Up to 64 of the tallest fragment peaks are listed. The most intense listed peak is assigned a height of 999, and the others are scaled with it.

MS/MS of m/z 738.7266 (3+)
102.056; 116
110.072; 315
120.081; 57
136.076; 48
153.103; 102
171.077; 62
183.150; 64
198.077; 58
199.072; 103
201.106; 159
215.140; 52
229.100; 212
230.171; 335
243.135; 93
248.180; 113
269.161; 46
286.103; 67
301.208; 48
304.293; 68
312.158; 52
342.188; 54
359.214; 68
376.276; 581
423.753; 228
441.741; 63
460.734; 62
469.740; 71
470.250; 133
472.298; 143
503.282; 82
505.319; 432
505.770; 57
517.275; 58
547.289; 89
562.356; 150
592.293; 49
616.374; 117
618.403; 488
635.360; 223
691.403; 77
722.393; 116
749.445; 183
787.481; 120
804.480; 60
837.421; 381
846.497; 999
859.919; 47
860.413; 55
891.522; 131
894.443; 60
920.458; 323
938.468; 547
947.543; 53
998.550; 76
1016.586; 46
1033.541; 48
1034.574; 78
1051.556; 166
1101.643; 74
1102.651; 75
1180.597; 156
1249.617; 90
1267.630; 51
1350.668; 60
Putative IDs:
  [TMT6plex]-EIYSDTLESTPMLEK[TMT6plex] [very strong, 99%]
Formula: C92[13C]8H162N18[15N]2O33S
Precursor error: +1.7 ppm
Matched intensity: 69%
Backbone bonds with an ion: 14 of 14
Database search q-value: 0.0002
Precursor neutral mass: 2213.158 Da
Assigned peaks: 846.497 (y5); 376.276 (y1); 938.468 (b6); 618.403 (y3); 505.319 (y2); 837.421 (b5); 230.171 (intact tag); 920.458 (b6-H2O); 423.753 (y5^2); 635.360 (b3); 229.100 (internal PM); 749.445 (y4); 1051.556 (b7); 201.106 (internal PM-CO); 1180.597 (b8); 472.298 (b2); 102.056 (imm. E); 722.393 (b4); 243.135 (internal LE); 1249.617 (b9-H2O); 1034.574 (y7); 359.214 (b1); 1350.668 (b10-H2O); 342.188 (internal PML); 947.543 (y6); 215.140 (internal TL); 1267.630 (b9); 1033.541 (b7-H2O); 136.076 (imm. Y)

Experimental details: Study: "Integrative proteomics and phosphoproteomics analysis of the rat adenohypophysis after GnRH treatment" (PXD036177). Species of origin: Rattus norvegicus. Conditions of this sample: material: adenohypophysis; multiplexed conditions: negative control and GnRH (gonadorelin) treated. Digested with trypsin. Fragmentation was carried out by HCD, with Q Exactive HF as the instrument.